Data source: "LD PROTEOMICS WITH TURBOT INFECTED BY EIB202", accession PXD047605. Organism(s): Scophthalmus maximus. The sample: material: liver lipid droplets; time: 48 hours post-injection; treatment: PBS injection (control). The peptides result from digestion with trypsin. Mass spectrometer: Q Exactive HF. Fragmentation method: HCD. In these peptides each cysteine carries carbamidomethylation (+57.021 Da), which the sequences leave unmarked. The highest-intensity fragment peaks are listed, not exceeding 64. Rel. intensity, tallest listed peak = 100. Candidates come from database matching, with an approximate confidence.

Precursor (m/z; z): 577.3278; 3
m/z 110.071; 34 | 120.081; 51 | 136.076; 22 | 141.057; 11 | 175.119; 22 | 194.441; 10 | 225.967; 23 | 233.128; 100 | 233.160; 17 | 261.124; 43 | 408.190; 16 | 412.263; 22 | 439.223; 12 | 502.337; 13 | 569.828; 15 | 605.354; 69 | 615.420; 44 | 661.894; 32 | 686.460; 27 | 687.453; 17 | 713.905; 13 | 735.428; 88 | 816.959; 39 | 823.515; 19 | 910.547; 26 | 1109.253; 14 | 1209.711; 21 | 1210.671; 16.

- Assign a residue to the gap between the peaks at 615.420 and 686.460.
  Measured gap 71.040 versus residue mass 71.037: a match to alanine (A).

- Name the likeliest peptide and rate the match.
  1. PYFLADLSHAITLLR (very high)

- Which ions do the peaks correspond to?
  imm. H (110.071) | imm. F (120.081) | imm. Y (136.076) | y1 (175.119) | a2 (233.128) | b2 (261.124) | b3 (408.190) | y7²⁺ (412.263) | y4 (502.337) | y10²⁺ (569.828) | y11²⁺ (605.354) | y5 (615.420) | y12²⁺ (661.894) | y6 (686.460) | y13²⁺ (735.428) | y14²⁺ (816.959) | y7 (823.515) | y8 (910.547) | y11 (1209.711)